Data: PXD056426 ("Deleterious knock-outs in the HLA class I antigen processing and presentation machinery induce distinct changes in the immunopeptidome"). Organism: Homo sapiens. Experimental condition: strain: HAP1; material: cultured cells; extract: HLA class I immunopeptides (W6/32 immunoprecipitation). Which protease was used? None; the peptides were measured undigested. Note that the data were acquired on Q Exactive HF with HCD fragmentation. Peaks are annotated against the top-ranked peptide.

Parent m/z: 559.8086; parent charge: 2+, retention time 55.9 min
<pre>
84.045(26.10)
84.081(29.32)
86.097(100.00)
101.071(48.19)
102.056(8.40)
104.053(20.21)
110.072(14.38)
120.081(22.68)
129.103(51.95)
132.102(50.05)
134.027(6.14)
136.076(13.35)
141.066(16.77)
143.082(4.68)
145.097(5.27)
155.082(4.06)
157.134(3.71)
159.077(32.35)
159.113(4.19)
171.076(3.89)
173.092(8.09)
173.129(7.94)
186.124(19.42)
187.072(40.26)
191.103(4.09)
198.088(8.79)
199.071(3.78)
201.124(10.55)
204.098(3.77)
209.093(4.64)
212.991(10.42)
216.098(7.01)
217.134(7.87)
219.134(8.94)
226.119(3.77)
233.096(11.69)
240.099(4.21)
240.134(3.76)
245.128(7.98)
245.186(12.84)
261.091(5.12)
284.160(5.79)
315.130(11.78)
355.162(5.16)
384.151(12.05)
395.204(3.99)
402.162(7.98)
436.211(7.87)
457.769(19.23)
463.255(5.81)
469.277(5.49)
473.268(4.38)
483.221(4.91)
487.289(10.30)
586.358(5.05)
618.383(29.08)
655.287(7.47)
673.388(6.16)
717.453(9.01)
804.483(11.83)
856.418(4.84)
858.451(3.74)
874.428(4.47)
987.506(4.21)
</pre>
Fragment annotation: 132.102 = y1, 245.186 = y2, 618.383 = y6, 717.453 = y7, 804.483 = y8, 187.072 = b2, 315.130 = b3, 402.162 = b4, 874.428 = b9, 987.506 = b10, 457.769 = y9-H2O^2, 384.151 = b4-H2O, 483.221 = b5-H2O, 856.418 = b9-H2O, 159.077 = a2, 173.129 = internal SL-CO, 186.124 = internal GK, 198.088 = internal QS-H2O, 201.124 = internal SL, 216.098 = internal QS, 84.045 = imm. E-H2O, 84.081 = imm. K-NH3, 86.097 = imm. L/I, 101.071 = imm. Q, 102.056 = imm. E
Match: GEQSVGKTSLI
Reliability: 60%
Other possibilities: GEQSVGKTSII (35%)